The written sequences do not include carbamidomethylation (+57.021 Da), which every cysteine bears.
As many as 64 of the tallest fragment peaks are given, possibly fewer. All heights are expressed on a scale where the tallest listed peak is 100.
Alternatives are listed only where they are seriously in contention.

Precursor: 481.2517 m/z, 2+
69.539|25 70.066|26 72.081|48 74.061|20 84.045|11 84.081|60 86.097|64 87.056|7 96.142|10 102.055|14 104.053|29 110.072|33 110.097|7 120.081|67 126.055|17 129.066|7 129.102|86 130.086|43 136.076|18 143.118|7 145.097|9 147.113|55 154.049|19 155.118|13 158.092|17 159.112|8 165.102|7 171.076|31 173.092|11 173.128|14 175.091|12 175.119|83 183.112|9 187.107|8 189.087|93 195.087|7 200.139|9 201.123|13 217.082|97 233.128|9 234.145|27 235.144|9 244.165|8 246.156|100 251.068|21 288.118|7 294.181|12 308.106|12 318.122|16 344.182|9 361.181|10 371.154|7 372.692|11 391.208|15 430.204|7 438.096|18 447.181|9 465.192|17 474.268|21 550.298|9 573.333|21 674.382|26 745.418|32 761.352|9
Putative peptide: SEATVLDAR
Estimated probability: 0.99
Molecular formula: C39H68N12O16; Precursor error: +1.3 ppm; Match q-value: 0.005; Order not fixed by the main ion series: S1-E2
Peak assignments: imm V at 72.081 | imm T at 74.061 | imm E-H2O at 84.045 | imm L/I at 86.097 | imm E at 102.055 | internal AT-CO at 145.097 | y1-NH3 at 158.092 | internal AT at 173.092 | internal TV-CO at 173.128 | y1 at 175.119 | internal TV-H2O at 183.112 | a2 at 189.087 | internal TV at 201.123 | b2 at 217.082 | y2 at 246.156 | b3 at 288.118 | y3 at 361.181 | b4-H2O at 371.154 | y4 at 474.268 | y5 at 573.333 | y6 at 674.382 | y7 at 745.418

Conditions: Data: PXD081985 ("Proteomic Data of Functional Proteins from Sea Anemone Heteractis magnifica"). Tissue lysed in urea buffer with protease inhibitors, 10 kDa ultrafiltration, TCEP reduction, iodoacetamide alkylation, acetone precipitation, trypsin digestion, C18 desalting; Easy-nanoLC 1200 with Q Exactive Plus, positive mode, HCD data-dependent acquisition. Sample conditions: organism: Heteractis magnifica; material: tentacle tissue. Enzyme: trypsin. Fragmentation | HCD.